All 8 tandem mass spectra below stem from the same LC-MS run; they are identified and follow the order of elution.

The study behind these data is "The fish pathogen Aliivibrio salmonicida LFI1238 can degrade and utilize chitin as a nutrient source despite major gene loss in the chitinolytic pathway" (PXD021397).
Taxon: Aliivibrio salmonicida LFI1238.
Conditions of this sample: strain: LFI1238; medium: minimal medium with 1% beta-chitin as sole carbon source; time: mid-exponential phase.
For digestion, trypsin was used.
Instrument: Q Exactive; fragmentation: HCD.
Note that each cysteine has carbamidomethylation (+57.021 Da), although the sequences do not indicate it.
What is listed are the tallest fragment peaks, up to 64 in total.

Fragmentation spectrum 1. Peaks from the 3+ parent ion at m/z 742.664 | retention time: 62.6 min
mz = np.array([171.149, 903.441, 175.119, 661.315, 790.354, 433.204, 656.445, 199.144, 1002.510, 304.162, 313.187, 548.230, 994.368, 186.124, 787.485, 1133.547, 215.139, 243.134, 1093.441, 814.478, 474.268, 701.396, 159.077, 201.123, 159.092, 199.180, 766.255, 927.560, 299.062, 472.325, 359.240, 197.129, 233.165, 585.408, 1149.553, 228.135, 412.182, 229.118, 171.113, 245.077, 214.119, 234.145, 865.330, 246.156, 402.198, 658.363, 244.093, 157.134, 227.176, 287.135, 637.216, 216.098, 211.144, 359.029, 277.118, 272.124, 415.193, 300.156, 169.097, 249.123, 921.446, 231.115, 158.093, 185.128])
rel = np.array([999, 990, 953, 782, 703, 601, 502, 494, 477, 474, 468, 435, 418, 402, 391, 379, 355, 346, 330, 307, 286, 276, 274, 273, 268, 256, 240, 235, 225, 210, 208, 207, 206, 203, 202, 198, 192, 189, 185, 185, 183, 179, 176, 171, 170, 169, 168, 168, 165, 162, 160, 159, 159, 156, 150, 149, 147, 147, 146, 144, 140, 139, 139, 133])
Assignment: VVNVGDEVEVMVLEIDEER plus an iron(III) ion in place of three protons (+52.911 Da), site not determined
Posterior probability: 90%
Observed mass: 2224.970 Da
Explained peaks:
m/z 175.119: y1 +R
m/z 304.162: y2 +E
m/z 433.204: y3 +E
m/z 548.230: y4 +D
m/z 661.315: y5 +I
m/z 790.354: y6 +E
m/z 903.441: y7 +L
m/z 1002.510: y8 +V
m/z 1133.547: y9 +M
m/z 199.144: b2 +VV
m/z 313.187: b3 +N
m/z 637.216: b6 +VGD(+52.91)
m/z 766.255: b7 +E
m/z 865.330: b8 +V
m/z 994.368: b9 +E
m/z 1093.441: b10 +V
m/z 158.093: y1-NH3
m/z 287.135: y2-NH3
m/z 415.193: y3-H2O
m/z 171.149: a2
m/z 186.124: internal VN-CO
m/z 201.123: internal EV-CO
m/z 214.119: internal VN
m/z 215.139: internal LE-CO
m/z 229.118: internal EV
m/z 231.115: internal VM
m/z 243.134: internal LE
m/z 245.077: internal DE

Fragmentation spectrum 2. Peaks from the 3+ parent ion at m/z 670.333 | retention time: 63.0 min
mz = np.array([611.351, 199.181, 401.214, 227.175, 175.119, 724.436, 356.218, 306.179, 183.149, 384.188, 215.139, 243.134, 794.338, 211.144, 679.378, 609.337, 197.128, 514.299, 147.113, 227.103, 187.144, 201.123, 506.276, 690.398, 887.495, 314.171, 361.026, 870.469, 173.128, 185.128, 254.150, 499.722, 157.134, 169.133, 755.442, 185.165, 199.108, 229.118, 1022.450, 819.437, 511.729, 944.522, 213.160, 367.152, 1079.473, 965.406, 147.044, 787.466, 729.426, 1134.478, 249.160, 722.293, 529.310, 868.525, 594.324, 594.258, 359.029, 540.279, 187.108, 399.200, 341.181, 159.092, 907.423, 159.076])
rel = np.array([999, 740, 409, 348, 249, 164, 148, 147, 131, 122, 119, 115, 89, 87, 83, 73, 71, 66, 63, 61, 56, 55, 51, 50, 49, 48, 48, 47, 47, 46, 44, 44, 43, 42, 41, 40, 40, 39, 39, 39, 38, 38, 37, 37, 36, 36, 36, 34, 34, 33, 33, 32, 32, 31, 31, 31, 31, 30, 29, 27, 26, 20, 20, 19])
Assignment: IIELAEALDTYIPLPER with an iron(III) ion in place of three protons (+52.911 Da); the site is not settled
Posterior probability: 90%
Observed mass: 2007.977 Da
Explained peaks:
m/z 175.119: y1 +R
m/z 401.214: y3 +PE
m/z 514.299: y4 +L
m/z 611.351: y5 +P
m/z 306.179: y5++
m/z 724.436: y6 +I
m/z 887.495: y7 +Y
m/z 227.175: b2 +II
m/z 356.218: b3 +E
m/z 722.293: b6 +LAE(+52.91)
m/z 384.188: y3-NH3
m/z 594.324: y5-NH3
m/z 870.469: y7-NH3
m/z 199.181: a2
m/z 157.134: internal LA-CO
m/z 183.149: internal IP-CO
m/z 185.128: internal LA
m/z 199.108: internal PE-CO
m/z 201.123: internal LD-CO
m/z 211.144: internal IP
m/z 215.139: internal IE-CO
m/z 227.103: internal PE
m/z 229.118: internal LD
m/z 243.134: internal IE
m/z 314.171: internal ELA

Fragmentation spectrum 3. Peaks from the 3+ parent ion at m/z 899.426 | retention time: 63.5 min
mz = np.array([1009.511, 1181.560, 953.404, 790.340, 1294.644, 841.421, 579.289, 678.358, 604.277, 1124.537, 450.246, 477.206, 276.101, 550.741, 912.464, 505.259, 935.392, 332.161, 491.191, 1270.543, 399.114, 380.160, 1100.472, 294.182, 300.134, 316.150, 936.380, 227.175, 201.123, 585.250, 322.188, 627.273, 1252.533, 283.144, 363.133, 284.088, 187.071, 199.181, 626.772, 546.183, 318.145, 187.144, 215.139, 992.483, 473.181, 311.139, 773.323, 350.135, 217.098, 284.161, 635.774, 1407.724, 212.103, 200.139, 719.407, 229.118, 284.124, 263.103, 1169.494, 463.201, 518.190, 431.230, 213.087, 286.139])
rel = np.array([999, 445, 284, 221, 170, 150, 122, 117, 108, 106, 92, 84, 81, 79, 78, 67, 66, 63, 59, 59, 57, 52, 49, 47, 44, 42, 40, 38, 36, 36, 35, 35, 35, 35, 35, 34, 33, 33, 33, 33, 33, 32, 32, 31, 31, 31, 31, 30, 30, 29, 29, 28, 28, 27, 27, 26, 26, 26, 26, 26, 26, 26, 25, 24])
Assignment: M(+15.99)QSQLGEYFSTLLGDPAYVEQFR with an M+1 precursor
Posterior probability: 99%
Modifications: oxidation on M1; Chemical formula: C121H179N29O39S; Theoretical neutral mass: 2694.2636 Da; Intensity explained: 82%; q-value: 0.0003; Observed mass: 2695.256 Da (M+1 peak)
Explained peaks:
m/z 322.188: y2 +FR
m/z 450.246: y3 +Q
m/z 579.289: y4 +E
m/z 678.358: y5 +V
m/z 841.421: y6 +Y
m/z 912.464: y7 +A
m/z 1009.511: y8 +P
m/z 505.259: y8++
m/z 1124.537: y9 +D
m/z 1181.560: y10 +G
m/z 1294.644: y11 +L
m/z 1407.724: y12 +L
m/z 276.101: b2 +M(+15.99)Q
m/z 363.133: b3 +S
m/z 491.191: b4 +Q
m/z 604.277: b5 +L
m/z 790.340: b7 +GE
m/z 953.404: b8 +Y
m/z 1100.472: b9 +F
m/z 992.483: y8-NH3
m/z 212.103: b2-CH4SO
m/z 473.181: b4-H2O
m/z 935.392: b8-H2O
m/z 936.380: b8-NH3
m/z 1169.494: b10-H2O
m/z 1270.543: b11-H2O
m/z 187.071: internal GE
m/z 187.144: internal TL-CO
m/z 199.181: internal LL-CO
m/z 201.123: internal VE-CO
m/z 213.087: internal DP
m/z 215.139: internal TL
m/z 227.175: internal LL
m/z 229.118: internal VE
m/z 283.144: internal YF-CO
m/z 284.124: internal DPA
m/z 286.139: internal LGD
m/z 311.139: internal YF
m/z 332.161: internal PAY
m/z 350.135: internal GEY
m/z 431.230: internal PAYV

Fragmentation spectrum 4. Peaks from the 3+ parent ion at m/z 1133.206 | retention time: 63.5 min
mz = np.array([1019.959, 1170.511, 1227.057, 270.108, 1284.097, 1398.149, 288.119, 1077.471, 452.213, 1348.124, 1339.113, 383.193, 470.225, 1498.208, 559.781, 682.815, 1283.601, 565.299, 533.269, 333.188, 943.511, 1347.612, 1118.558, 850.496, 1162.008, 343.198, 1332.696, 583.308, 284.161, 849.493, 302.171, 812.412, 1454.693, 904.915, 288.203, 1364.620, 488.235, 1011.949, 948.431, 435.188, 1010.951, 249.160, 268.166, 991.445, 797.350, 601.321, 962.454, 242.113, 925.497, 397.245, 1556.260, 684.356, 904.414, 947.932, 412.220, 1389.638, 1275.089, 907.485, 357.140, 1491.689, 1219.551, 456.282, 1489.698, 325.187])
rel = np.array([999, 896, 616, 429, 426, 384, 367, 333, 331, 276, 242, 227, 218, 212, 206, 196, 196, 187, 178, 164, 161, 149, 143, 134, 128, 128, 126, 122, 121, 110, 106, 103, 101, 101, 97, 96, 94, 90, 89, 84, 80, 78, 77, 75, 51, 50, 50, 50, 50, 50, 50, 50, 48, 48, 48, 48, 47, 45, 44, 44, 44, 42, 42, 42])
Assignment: DATLSLTQLIWDGSSTINDMDRTQAEAESAR with an M+2 precursor
Posterior probability: 99%
Modifications: none; Chemical formula: C140H227N41O55S; Theoretical neutral mass: 3394.5947 Da; Intensity explained: 80%; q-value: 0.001; Observed mass: 3396.596 Da (M+2 peak)
Explained peaks:
m/z 333.188: y3 +SAR
m/z 533.269: y5 +AE
m/z 962.454: y9
m/z 1118.558: y10 +R
m/z 559.781: y10++
m/z 1364.620: y12 +MD
m/z 682.815: y12++
m/z 797.350: y14++ +ND
m/z 904.414: y16++ +TI
m/z 947.932: y17++ +S
m/z 991.445: y18++ +S
m/z 1019.959: y19++ +G
m/z 1077.471: y20++ +D
m/z 1170.511: y21++ +W
m/z 1227.057: y22++ +I
m/z 1283.601: y23++ +L
m/z 1398.149: y25++ +TQ
m/z 1454.693: y26++ +L
m/z 1498.208: y27++ +S
m/z 288.119: b3 +DAT
m/z 488.235: b5 +LS
m/z 601.321: b6 +L
m/z 943.511: b9 +TQL
m/z 1010.951: y19-H2O++
m/z 1162.008: y21-NH3++
m/z 1275.089: y23-NH3++
m/z 1339.113: y24-NH3++
m/z 1389.638: y25-NH3++
m/z 1489.698: y27-NH3++
m/z 270.108: b3-H2O
m/z 383.193: b4-H2O
m/z 470.225: b5-H2O
m/z 583.308: b6-H2O
m/z 684.356: b7-H2O
m/z 812.412: b8-H2O
m/z 925.497: b9-H2O
m/z 284.161: internal TLS-H2O
m/z 302.171: internal TLS
m/z 325.187: internal LTQ-H2O
m/z 343.198: internal LTQ
m/z 456.282: internal LTQL
m/z 904.915: y16++ isotope
m/z 948.431: y17++ isotope
m/z 1284.097: y23++ isotope

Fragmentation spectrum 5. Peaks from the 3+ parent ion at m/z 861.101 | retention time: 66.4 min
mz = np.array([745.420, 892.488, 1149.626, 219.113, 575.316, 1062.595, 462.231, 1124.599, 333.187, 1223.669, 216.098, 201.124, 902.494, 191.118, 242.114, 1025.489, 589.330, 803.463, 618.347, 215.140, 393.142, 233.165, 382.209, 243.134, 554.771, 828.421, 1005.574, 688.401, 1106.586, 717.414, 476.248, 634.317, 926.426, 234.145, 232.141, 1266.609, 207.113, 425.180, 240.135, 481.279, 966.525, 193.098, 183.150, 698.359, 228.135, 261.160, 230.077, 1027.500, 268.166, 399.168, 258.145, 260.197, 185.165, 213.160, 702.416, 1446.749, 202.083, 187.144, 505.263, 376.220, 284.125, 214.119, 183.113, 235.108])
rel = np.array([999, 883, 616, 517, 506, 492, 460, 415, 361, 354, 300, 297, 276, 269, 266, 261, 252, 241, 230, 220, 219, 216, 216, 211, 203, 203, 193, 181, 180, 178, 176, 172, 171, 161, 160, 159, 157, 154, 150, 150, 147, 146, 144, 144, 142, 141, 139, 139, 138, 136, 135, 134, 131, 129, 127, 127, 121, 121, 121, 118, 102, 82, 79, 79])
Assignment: NDYKIEYVTASFSGLFGLLETGR with an M+1 precursor
Posterior probability: 90%
Modifications: none; Chemical formula: C118H178N28O37; Theoretical neutral mass: 2579.2908 Da; Intensity explained: 55%; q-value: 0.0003; Observed mass: 2580.281 Da (M+1 peak)
Explained peaks:
m/z 232.141: y2 +GR
m/z 333.187: y3 +T
m/z 462.231: y4 +E
m/z 575.316: y5 +L
m/z 688.401: y6 +L
m/z 745.420: y7 +G
m/z 892.488: y8 +F
m/z 1005.574: y9 +L
m/z 1062.595: y10 +G
m/z 1149.626: y11 +S
m/z 230.077: b2 +ND
m/z 393.142: b3 +Y
m/z 634.317: b5 +KI
m/z 926.426: b7 +EY
m/z 1025.489: b8 +V
m/z 554.771: b9-H2O++
m/z 1266.609: b11-H2O
m/z 202.083: a2
m/z 183.113: internal VT-H2O
m/z 201.124: internal VT
m/z 207.113: internal SF-CO
m/z 215.140: internal IE-CO
m/z 233.165: internal LF-CO
m/z 235.108: internal SF
m/z 240.135: internal SGL-H2O
m/z 243.134: internal IE
m/z 258.145: internal SGL
m/z 261.160: internal LF
m/z 505.263: internal IEYV

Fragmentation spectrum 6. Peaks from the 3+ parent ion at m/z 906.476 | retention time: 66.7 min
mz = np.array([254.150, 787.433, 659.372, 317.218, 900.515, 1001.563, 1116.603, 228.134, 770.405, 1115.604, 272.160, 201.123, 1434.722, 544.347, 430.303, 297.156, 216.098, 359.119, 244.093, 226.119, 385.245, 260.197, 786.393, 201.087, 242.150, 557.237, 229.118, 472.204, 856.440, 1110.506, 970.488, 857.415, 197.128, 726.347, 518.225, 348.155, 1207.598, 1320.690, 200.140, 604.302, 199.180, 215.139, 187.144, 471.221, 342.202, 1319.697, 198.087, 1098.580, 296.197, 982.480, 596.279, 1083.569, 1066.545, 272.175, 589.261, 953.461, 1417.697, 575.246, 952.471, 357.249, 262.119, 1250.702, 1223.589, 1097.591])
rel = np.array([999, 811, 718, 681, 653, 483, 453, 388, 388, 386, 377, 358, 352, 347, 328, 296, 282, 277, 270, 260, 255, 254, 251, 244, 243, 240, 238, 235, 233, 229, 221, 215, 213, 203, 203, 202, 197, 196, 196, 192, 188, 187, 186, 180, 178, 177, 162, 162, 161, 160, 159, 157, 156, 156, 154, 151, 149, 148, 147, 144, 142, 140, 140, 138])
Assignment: ASLLDDQLNLSLN(+0.98)GFNTLQDNLGIK
Posterior probability: 95%
Modifications: deamidation on N13; Chemical formula: C118H193N31O42; Theoretical neutral mass: 2716.3919 Da; Intensity explained: 76%; Observed mass: 2716.406 Da
Explained peaks:
m/z 260.197: y2 +IK
m/z 317.218: y3 +G
m/z 430.303: y4 +L
m/z 544.347: y5 +N
m/z 659.372: y6 +D
m/z 787.433: y7 +Q
m/z 900.515: y8 +L
m/z 1001.563: y9 +T
m/z 1115.604: y10 +N
m/z 1319.697: y12 +GF
m/z 1434.722: y13 +N(+0.98)
m/z 272.160: b3 +ASL
m/z 385.245: b4 +L
m/z 856.440: b8
m/z 970.488: b9 +N
m/z 1083.569: b10 +L
m/z 770.405: y7-NH3
m/z 1097.591: y10-H2O
m/z 1098.580: y10-NH3
m/z 1417.697: y13-NH3
m/z 254.150: b3-H2O
m/z 952.471: b9-H2O
m/z 953.461: b9-NH3
m/z 1066.545: b10-NH3
m/z 357.249: a4
m/z 187.144: internal TL-CO
m/z 197.128: internal TL-H2O
m/z 198.087: internal NT-H2O
m/z 200.140: internal LN-CO
m/z 201.123: internal SL
m/z 215.139: internal TL
m/z 216.098: internal NT
m/z 228.134: internal LN
m/z 229.118: internal LD
m/z 242.150: internal QL
m/z 244.093: internal DQ
m/z 262.119: internal FN
m/z 342.202: internal LLD
m/z 359.119: internal DDQ
m/z 471.221: internal DQLN
m/z 472.204: internal LDDQ
m/z 1116.603: y10 isotope
m/z 1320.690: y12 isotope

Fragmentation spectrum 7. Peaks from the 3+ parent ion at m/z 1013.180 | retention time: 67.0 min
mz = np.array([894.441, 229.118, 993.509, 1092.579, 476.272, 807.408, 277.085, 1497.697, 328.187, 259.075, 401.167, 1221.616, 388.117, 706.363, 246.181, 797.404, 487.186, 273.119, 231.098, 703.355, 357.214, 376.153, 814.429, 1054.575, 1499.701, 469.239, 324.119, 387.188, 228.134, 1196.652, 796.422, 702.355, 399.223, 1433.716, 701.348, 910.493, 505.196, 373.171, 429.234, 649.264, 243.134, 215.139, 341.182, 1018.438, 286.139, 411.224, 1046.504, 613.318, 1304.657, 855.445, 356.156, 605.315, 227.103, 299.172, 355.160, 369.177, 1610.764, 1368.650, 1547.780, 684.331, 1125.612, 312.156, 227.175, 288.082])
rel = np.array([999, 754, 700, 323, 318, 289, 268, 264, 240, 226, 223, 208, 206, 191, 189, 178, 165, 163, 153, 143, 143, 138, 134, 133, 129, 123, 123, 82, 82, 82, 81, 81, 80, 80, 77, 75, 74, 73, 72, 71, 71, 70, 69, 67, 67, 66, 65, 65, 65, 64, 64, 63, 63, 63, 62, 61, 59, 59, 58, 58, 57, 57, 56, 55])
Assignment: DLVTGNTILVDDGLIEM(+15.99)EVVSTTETEVK with an M+1 precursor
Posterior probability: 99%
Modifications: oxidation on M17; Chemical formula: C129H218N30O51S; Theoretical neutral mass: 3035.5108 Da; Intensity explained: 76%; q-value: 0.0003; Observed mass: 3036.518 Da (M+1 peak)
Explained peaks:
m/z 246.181: y2 +VK
m/z 476.272: y4 +TE
m/z 605.315: y5 +E
m/z 706.363: y6 +T
m/z 807.408: y7 +T
m/z 894.441: y8 +S
m/z 993.509: y9 +V
m/z 1092.579: y10 +V
m/z 1221.616: y11 +E
m/z 1368.650: y12 +M(+15.99)
m/z 1497.697: y13 +E
m/z 1304.657: y24++
m/z 229.118: b2 +DL
m/z 328.187: b3 +V
m/z 429.234: b4 +T
m/z 701.348: b7 +GNT
m/z 814.429: b8 +I
m/z 357.214: y3-H2O
m/z 1046.504: y19-H2O++
m/z 411.224: b4-H2O
m/z 796.422: b8-H2O
m/z 797.404: b8-NH3
m/z 910.493: b9-NH3
m/z 215.139: internal TI
m/z 227.175: internal IL
m/z 231.098: internal TE
m/z 243.134: internal IE
m/z 259.075: internal EM(+15.99)-H2O
m/z 273.119: internal TGN
m/z 277.085: internal EM(+15.99)
m/z 286.139: internal DGL
m/z 288.082: internal DDG
m/z 376.153: internal M(+15.99)EV
m/z 399.223: internal DGLI
m/z 401.167: internal DDGL
m/z 505.196: internal EM(+15.99)EV
m/z 702.355: b7 isotope

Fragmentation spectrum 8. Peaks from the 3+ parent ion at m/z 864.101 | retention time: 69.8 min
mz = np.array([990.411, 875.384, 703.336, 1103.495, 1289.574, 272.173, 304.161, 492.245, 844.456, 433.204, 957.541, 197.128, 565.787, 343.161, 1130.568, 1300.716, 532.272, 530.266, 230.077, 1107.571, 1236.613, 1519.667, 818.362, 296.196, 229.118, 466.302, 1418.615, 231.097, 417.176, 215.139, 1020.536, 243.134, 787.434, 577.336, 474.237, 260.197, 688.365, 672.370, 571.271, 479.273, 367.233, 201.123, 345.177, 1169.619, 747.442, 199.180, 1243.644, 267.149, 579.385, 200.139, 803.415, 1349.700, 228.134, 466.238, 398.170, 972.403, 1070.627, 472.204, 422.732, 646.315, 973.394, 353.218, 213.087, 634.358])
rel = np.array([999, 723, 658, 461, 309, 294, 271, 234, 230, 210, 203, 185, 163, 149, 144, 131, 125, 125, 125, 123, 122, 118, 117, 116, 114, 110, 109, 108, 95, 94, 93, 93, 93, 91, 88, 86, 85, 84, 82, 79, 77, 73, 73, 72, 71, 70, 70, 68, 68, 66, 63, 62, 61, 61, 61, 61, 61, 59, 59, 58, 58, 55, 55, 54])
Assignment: DTKFPVVGLITEWIDGDGNVEER with an M+1 precursor
Posterior probability: 99%
Modifications: none; Chemical formula: C115H177N29O39; Theoretical neutral mass: 2588.2758 Da; Intensity explained: 76%; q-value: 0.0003; Observed mass: 2589.281 Da (M+1 peak)
Explained peaks:
m/z 304.161: y2 +ER
m/z 433.204: y3 +E
m/z 532.272: y4 +V
m/z 646.315: y5 +N
m/z 703.336: y6 +G
m/z 818.362: y7 +D
m/z 875.384: y8 +G
m/z 990.411: y9 +D
m/z 1103.495: y10 +I
m/z 1289.574: y11 +W
m/z 1418.615: y12 +E
m/z 1519.667: y13 +T
m/z 345.177: b3 +DTK
m/z 492.245: b4 +F
m/z 688.365: b6 +PV
m/z 787.434: b7 +V
m/z 844.456: b8 +G
m/z 422.732: b8++
m/z 957.541: b9 +L
m/z 479.273: b9++
m/z 1070.627: b10 +I
m/z 1300.716: b12 +TE
m/z 972.403: y9-H2O
m/z 973.394: y9-NH3
m/z 474.237: b4-H2O
m/z 577.336: b11-H2O++
m/z 197.128: internal PV
m/z 201.123: internal ID-CO
m/z 213.087: internal TE-H2O
m/z 215.139: internal IT
m/z 229.118: internal ID
m/z 230.077: internal GDG
m/z 231.097: internal TE
m/z 296.196: internal PVV
m/z 343.161: internal NVE
m/z 353.218: internal PVVG
m/z 417.176: internal TEW
m/z 466.302: internal PVVGL
m/z 472.204: internal NVEE
m/z 579.385: internal PVVGLI